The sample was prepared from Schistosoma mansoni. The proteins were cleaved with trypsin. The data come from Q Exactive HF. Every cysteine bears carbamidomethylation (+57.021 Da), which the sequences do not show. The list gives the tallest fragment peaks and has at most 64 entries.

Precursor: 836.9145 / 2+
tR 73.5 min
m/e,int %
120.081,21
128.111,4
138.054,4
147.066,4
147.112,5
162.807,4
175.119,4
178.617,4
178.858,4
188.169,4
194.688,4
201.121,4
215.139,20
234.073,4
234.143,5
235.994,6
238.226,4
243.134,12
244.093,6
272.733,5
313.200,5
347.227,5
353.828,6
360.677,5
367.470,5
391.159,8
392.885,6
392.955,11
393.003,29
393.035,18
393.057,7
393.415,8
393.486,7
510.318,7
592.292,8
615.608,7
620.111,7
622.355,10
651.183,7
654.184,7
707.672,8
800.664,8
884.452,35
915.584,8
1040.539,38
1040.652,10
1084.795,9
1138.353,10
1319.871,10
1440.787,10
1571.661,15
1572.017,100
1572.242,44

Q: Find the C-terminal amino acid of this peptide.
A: Lysine, i.e. K.

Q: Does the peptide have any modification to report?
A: None.

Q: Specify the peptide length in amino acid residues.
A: It contains 14 residues.

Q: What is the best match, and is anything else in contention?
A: IEENFGVFDFQLSK [99%]

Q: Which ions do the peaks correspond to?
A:
y1 147.11
y2 234.14
y3 347.23
y5 622.36
y7 884.45
y9 1040.54
b2 243.13
a2 215.14
int(ENF) 391.16
F immonium 120.08

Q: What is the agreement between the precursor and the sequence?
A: The m/z should be 836.9145 in theory, so the error is 0.0 ppm.

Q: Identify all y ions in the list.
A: y1, y2, y3, y5, y7 and y9.

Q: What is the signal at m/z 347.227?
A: m/z 347.227 is y3: the last 3 residues (LSK), charge 1+.